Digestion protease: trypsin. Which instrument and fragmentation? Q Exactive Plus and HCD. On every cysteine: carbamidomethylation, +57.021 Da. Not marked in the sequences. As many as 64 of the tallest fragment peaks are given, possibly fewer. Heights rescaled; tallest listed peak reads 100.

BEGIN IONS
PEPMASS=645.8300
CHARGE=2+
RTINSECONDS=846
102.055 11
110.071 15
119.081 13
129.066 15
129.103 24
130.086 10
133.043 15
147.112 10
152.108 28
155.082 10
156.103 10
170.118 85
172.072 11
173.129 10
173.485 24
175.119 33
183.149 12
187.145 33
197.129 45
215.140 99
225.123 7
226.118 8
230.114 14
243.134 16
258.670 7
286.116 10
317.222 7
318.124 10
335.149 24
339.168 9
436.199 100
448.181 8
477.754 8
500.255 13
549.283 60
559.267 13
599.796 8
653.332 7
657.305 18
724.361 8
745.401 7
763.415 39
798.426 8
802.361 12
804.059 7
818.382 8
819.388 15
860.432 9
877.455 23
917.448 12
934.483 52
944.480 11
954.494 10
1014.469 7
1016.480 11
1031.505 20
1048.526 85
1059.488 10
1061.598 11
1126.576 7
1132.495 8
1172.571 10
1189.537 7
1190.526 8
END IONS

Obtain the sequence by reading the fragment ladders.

The precursor m/z of 645.8300 at charge 2+ translates to a neutral mass of 1289.645 Da.

y series, C-terminal end first, starting from the mass of water plus a proton (19.018):
y1 175.119: +156.101 = R
y2 335.149: +160.030 = C(+57.02)
y3 436.199: +101.050 = T
y4 549.283: +113.084 = L/I
y(n) 763.415: +214.132 = a gap, perhaps L/I + T
y(n) 877.455: +114.040 = N
y(n) 934.483: +57.028 = G
y(n) 1048.526: +114.043 = N
From: last y ion; to: whole peptide (MH+); difference: 242.13 = a gap, perhaps E + L/I, or K + N

Partial sequence: [242.13 Da]NGN[214.132 Da]LTCR. Any L could be I.

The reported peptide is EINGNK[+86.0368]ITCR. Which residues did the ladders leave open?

242.13 Da is EI, whose residues add up to 242.127.
214.132 Da is K[+86.0368], whose residues add up to 214.132.
Peptide mass: 1289.640 Da (calculated).

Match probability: 90%
Assignments:
175.119: y1
335.149: y2
436.199: y3
549.283: y4
763.415: y5
877.455: y6
934.483: y7
1048.526: y8
243.134: b2
318.124: y2-NH3
745.401: y5-H2O
860.432: y6-NH3
917.448: y7-NH3
1031.505: y8-NH3
225.123: b2-H2O
339.168: b3-H2O
724.361: b6-H2O
102.055: a1
215.140: a2
172.072: NG internal
286.116: NGN internal
133.043: immonium C(cam)